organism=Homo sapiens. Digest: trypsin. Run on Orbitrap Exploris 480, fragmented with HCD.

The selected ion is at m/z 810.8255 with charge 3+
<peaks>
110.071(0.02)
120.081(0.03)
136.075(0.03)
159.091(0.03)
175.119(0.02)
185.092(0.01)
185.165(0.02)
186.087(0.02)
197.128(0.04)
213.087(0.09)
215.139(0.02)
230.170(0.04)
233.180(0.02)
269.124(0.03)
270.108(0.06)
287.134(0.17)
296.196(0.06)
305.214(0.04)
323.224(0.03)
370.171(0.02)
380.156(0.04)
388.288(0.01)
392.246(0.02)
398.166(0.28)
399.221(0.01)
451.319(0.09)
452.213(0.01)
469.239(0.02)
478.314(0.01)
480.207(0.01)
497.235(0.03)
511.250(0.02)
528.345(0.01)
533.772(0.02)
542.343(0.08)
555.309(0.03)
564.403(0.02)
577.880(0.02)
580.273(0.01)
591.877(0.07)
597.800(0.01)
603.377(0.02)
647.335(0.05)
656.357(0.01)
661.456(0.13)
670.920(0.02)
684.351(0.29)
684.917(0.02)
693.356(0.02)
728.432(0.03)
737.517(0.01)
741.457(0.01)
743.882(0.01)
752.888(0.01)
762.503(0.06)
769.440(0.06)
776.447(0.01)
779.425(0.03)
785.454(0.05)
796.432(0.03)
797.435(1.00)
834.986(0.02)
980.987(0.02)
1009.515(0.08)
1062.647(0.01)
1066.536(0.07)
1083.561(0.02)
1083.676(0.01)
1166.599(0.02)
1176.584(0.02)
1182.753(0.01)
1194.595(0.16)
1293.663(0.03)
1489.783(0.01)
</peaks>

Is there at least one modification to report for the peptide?
Yes, it is modified: a TMTpro tag on the N-terminus, a TMTpro tag on K1 and a TMTpro tag on K13.

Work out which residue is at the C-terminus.
That is lysine (K).

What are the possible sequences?
(tmtpro)-K(tmtpro)AFQVWSNVTPLK(tmtpro)
Confidence: 99%

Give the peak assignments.
120.081,immonium F
159.091,immonium W
305.214,cleaved tag
451.319,y1+
478.314,b3++
542.343,b4++
564.403,y2+
591.877,b5++
661.456,y3+
684.917,b6++
728.432,b7++
737.517,b1+
762.503,y4+
776.447,b8-H2O++
785.454,b8++
834.986,b9++
1062.647,y7+
1083.676,b4+
1182.753,b5+

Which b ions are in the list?
b1, b3, b4, b5, b6, b7, b8 and b9.

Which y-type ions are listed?
y1, y2, y3, y4 and y7.